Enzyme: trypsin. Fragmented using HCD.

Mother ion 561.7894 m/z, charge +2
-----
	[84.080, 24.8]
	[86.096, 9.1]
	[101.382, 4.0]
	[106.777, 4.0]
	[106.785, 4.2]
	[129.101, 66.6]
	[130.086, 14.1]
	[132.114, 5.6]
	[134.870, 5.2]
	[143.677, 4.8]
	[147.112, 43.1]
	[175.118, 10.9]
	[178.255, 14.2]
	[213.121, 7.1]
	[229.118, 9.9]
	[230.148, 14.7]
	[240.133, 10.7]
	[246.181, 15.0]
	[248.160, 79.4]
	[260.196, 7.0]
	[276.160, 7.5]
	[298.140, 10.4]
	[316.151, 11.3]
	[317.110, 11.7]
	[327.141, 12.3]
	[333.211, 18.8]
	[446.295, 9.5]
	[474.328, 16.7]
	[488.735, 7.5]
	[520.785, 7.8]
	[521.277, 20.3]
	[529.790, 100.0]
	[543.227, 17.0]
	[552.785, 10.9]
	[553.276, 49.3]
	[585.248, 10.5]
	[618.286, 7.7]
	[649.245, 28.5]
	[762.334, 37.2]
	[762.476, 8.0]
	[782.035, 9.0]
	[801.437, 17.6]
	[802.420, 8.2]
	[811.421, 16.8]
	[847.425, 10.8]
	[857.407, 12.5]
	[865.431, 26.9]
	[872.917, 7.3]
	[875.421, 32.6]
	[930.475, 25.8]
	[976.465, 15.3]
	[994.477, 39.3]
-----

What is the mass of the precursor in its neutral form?
Take the m/z, subtract 1.00728, multiply what remains by 2, and you get 1121.564 Da.

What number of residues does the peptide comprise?
A total of 9 residues.

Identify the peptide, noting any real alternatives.
* KEEM[Oxidation]DLITK	0.99

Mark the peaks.
m/z 84.080: imm. K-NH3
m/z 86.096: imm. L/I
m/z 129.101: y1-H2O+
m/z 130.086: y1-NH3+
m/z 147.112: y1+
m/z 229.118: DL internal
m/z 230.148: a2+
m/z 240.133: b2-H2O+
m/z 248.160: y2+
m/z 474.328: y4+
m/z 488.735: b8++
m/z 529.790: prec-CH4SO++
m/z 552.785: prec-H2O++
m/z 553.276: prec-NH3++
m/z 585.248: b5-CH4SO+
m/z 649.245: b5+
m/z 762.334: b6+
m/z 801.437: y7-CH4SO+
m/z 811.421: b7-CH4SO+
m/z 847.425: y7-H2O+
m/z 857.407: b7-H2O+
m/z 865.431: y7+
m/z 875.421: b7+
m/z 930.475: y8-CH4SO+
m/z 976.465: b8+
m/z 994.477: y8+

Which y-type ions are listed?
y1, y2, y4, y7 and y8.

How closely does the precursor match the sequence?
m/z (calc) = 561.7892; error = +0.4 ppm.

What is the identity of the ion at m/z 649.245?
At m/z 649.245 the ion is b5+, which denotes the first 5 residues (KEEMD), charge 1+.

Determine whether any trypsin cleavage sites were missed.
The sequence shows 1: after K1.